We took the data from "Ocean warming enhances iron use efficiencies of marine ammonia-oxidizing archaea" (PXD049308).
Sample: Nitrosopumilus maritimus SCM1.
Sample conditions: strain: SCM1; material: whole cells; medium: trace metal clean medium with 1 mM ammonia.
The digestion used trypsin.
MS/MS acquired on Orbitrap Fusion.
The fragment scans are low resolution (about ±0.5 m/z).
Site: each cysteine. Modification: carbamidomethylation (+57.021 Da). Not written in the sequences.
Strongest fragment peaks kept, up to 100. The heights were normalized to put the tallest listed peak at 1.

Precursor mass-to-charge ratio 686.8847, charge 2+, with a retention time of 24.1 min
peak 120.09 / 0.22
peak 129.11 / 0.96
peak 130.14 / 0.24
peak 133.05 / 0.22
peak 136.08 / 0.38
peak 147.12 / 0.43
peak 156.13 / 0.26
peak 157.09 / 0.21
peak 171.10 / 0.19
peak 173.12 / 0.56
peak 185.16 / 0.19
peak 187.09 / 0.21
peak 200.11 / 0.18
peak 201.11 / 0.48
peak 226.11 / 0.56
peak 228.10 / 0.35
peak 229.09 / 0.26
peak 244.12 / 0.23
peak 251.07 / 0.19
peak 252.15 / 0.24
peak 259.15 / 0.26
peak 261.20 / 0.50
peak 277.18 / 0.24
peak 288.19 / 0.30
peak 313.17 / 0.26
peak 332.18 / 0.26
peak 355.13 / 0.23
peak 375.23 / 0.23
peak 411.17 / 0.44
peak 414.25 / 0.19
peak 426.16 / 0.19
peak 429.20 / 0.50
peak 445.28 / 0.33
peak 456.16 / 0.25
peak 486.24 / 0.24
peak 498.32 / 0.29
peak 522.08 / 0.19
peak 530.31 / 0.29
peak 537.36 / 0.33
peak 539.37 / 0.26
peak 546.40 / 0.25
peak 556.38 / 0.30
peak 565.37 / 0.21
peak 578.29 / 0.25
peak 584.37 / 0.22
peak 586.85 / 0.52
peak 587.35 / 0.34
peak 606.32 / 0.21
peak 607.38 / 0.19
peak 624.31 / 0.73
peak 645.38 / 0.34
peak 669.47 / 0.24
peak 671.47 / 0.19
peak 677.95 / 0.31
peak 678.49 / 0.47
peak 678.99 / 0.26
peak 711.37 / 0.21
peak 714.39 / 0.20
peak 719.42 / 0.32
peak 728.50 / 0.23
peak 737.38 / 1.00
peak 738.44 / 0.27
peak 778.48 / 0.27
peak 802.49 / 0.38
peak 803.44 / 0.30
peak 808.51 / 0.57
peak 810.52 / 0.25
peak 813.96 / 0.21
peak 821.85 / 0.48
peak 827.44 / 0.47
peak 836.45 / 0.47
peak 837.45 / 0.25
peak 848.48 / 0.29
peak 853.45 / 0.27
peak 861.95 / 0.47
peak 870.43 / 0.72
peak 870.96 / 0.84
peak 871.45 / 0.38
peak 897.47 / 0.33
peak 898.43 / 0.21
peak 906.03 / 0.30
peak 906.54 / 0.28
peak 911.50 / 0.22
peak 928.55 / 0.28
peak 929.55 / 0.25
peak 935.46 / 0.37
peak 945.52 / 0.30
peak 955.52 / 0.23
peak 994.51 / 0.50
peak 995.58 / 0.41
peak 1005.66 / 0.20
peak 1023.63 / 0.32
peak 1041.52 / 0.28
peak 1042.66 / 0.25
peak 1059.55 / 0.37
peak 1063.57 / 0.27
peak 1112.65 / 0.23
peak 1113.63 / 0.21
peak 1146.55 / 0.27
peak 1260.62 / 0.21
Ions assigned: y_1+ +K at 147.12, y_2+ +N at 261.20, y_3+ +A at 332.18, y_4+ +L at 445.28, y_5+ +T at 546.40, y_6+ +V at 645.38, y_7+ +Y at 808.51, y_8+ +H at 945.52, y_9+ +N at 1059.55, y_9++ at 530.31, y_10++ +I at 586.85, b_2+ +SL at 201.11, b_5+ +INH at 565.37, b_6+ +Y at 728.50, b_7+ +V at 827.44, b_8+ +T at 928.55, b_10+ +LA at 1112.65, y_1-H2O+ at 129.11, y_2-NH3+ at 244.12, b_6-NH3+ at 711.37, b_8-NH3+ at 911.50, a_2+ at 173.12, a_5+ at 537.36, b_9+ or y_9-H2O+ at 1041.52, parent-H2O++ at 677.95, Imm-Y at 136.08
Interpretation: SLINHYVTLANK
Match confidence: 99%
Modified residues: none
Elemental formula: C62H101N17O18
Calculated monoisotopic mass: 1371.7510 Da
Mass error: +2.8 ppm
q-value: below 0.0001
Species: Nitrosopumilus maritimus
Measured neutral mass: 1371.755 Da
Residues whose order the peaks leave open: S1-L2